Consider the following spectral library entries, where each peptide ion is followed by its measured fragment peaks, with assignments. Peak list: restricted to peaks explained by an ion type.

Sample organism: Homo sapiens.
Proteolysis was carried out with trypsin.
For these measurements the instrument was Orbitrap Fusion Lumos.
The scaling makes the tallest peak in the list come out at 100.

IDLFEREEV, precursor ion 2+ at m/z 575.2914
118.086|7 y1,120.080|51 Imm-F,201.123|60 a2,229.118|72 b2,233.164|27 internal LF-CO,
261.158|16 internal LF,342.205|12 b3,532.275|14 y4,643.300|10 y5-H2O,661.317|53 y5,
790.376|8 y6-H2O,808.382|99 y6,903.459|8 b7,921.470|100 y7,1036.496|84 y8
Match confidence: very high

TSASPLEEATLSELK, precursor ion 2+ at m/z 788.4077
147.112|9 y1,157.096|5 internal SP-CO,159.075|10 internal SA,161.091|19 a2,171.076|31 b2-H2O,
183.148|20 internal PL-CO,185.091|5 internal SP,187.143|7 internal TL-CO,189.086|29 b2,201.123|5 internal LS,
211.143|15 internal PL,215.138|9 internal TL,242.113|48 b3-H2O,246.108|5 internal SAS,260.123|12 b3,
260.196|13 y2,298.176|6 internal SPL,302.135|8 internal EAT,329.145|17 b4-H2O,340.187|16 internal PLE,
347.156|19 b4,469.229|10 internal PLEE,476.271|19 y4,589.355|9 y5,606.326|4 y11-H2O^2+,
615.334|36 y11^2+,641.309|5 internal PLEEAT,649.844|5 y12-H2O^2+,658.855|6 y12^2+,690.402|17 y6,
761.439|21 y7,872.463|4 y8-H2O,890.481|30 y8,1001.515|5 y9-H2O,1002.507|6 y9-NH3,
1019.524|52 y9,1132.608|25 y10,1211.647|6 y11-H2O,1229.660|100 y11,1316.691|18 y12,
1387.721|12 y13
Match confidence: very high

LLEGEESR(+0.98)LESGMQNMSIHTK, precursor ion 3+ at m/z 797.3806
187.071|9 internal EG,199.180|100 a2,215.139|6 internal LE-CO,227.175|40 b2,239.114|5 internal HT,
243.134|10 internal LE,248.161|12 y2,259.092|4 internal EE,298.104|7 internal EGE-H2O,316.115|10 internal EGE,
356.219|6 b3,367.210|10 y3-H2O,385.221|31 y3,429.199|4 internal LEGE,445.160|5 internal EGEE,
471.232|4 y8-NH3^2+,498.306|9 y4,585.339|23 y5,617.295|7 y11^2+,716.378|14 y6,
813.396|4 y7-NH3,830.425|26 y7,898.422|6 b8-NH3,941.454|13 y8-NH3,958.481|18 y8,
1009.464|6 y18-NH3^2+,1017.975|5 y18^2+,1073.483|4 y19-H2O^2+,1073.984|8 y19-NH3^2+,1074.481|11 y19-NH3^2+ 13C,
1082.492|6 y19^2+,1089.521|11 y9,1128.535|4 y10-H2O,1146.548|26 y10,1215.579|7 y11-H2O,
1216.554|8 y11-NH3,1233.579|41 y11,1344.615|7 y12-H2O,1345.602|8 y12-NH3,1362.624|36 y12,
1475.705|27 y13
Match confidence: high

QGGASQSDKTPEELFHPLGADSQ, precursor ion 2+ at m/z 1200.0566
296.137|4 b4-H2O,297.118|7 b4-NH3,314.146|5 b4,331.125|7 y3-H2O,339.202|7 internal PLGA,
383.166|7 b5-H2O,384.152|8 b5-NH3,454.229|18 internal PLGAD,477.194|8 y5,512.210|5 b6-NH3,
541.262|7 internal PLGADS,590.275|5 y6,599.243|8 b7-NH3,669.323|4 y7-H2O,687.330|100 y7,
713.286|8 b8-H2O,714.269|6 b8-NH3,753.355|14 internal PEELFH,806.377|11 y8-H2O,807.367|5 y8-NH3,
824.386|22 y8,826.404|5 y15-NH3^2+,848.387|4 b16-NH3^2+,943.414|25 b10-NH3,960.446|9 b10,
971.454|8 y9,1074.996|7 b21-NH3^2+,1075.495|11 b21-NH3^2+ 13C,1084.537|7 y10,1169.504|5 b12-NH3,
1191.051|10 prec-H2O^2+,1191.547|57 prec-NH3^2+,1213.578|5 y11,1342.636|4 y12,1439.679|48 y13,
1540.721|19 y14,1557.734|6 b15-H2O,1558.684|6 b15-NH3,1668.793|12 y15,1694.757|7 b16-H2O,
1695.760|27 b16-NH3,1712.772|11 b16,1870.869|6 y17,1871.876|9 y17 13C
Match confidence: very high

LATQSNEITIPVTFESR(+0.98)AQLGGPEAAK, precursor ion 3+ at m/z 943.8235
169.133|15 internal PV-CO,197.128|16 internal PV,218.149|18 y2,221.128|12 internal TF-CO,230.113|8 internal TQ,
249.123|12 internal TF,277.118|6 internal FE,280.165|25 internal PVT-H2O,289.186|14 y3,298.176|24 internal PVT,
378.165|7 internal TFE,445.244|8 internal PVTF,515.282|17 y5,572.303|31 y6,574.288|21 internal PVTFE,
629.325|93 y7,661.317|8 internal PVTFES,726.341|9 b7-H2O,727.329|14 b7-NH3,742.408|43 y8,
744.354|13 b7,839.425|8 b8-H2O,852.447|7 y9-H2O,853.441|20 y9-NH3,857.437|13 b8,
870.463|30 y9,940.472|42 b9-H2O,941.495|100 y10,958.484|16 b9,1053.556|33 b10-H2O,
1071.565|25 b10,1081.556|11 y11-NH3,1099.579|6 y21-NH3^2+,1185.616|18 y12,1297.626|8 y13-NH3,
1298.636|9 y13-NH3 13C,1545.753|9 y15-NH3,1758.894|6 y17
Match confidence: high